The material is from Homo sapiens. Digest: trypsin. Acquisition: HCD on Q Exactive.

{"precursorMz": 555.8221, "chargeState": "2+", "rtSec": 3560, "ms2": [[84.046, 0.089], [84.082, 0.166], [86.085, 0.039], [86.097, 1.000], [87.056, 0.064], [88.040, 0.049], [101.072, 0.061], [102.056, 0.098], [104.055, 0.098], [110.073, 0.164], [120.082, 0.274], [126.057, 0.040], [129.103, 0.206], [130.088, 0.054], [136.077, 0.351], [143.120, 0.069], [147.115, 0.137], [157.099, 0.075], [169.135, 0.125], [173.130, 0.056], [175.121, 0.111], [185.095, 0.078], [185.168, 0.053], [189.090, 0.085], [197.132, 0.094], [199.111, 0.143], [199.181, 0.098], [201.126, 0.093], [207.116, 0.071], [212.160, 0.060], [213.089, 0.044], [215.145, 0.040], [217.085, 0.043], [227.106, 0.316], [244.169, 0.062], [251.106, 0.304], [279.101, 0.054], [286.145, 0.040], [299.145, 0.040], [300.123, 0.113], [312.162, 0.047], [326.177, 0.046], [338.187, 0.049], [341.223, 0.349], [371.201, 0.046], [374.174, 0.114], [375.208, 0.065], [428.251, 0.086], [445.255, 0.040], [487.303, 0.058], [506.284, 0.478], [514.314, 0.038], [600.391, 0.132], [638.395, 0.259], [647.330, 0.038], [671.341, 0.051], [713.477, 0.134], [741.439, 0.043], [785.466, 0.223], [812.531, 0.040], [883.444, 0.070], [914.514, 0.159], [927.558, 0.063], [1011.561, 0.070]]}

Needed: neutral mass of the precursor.
Neutral mass = 2 × (m/z − 1.00728) = 1109.630 Da.

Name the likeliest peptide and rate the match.
1) VPEFPLSPPK (near certain, 99%)

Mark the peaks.
- E-H2O immonium, 84.046
- K-NH3 immonium, 84.082
- L/I immonium, 86.097
- E immonium, 102.056
- F immonium, 120.082
- y1-H2O, 129.103
- y1-NH3, 130.088
- y1, 147.115
- int(SP-CO), 157.099
- a2, 169.135
- int(LS-CO), 173.130
- int(SP), 185.095
- b2, 197.132
- int(PE-CO), 199.111
- int(LS), 201.126
- int(PE), 227.106
- y2, 244.169
- b3, 326.177
- y3, 341.223
- int(PEF), 374.174
- y4, 428.251
- y9 2+, 506.284
- y6, 638.395
- y7, 785.466
- y8, 914.514
- y9, 1011.561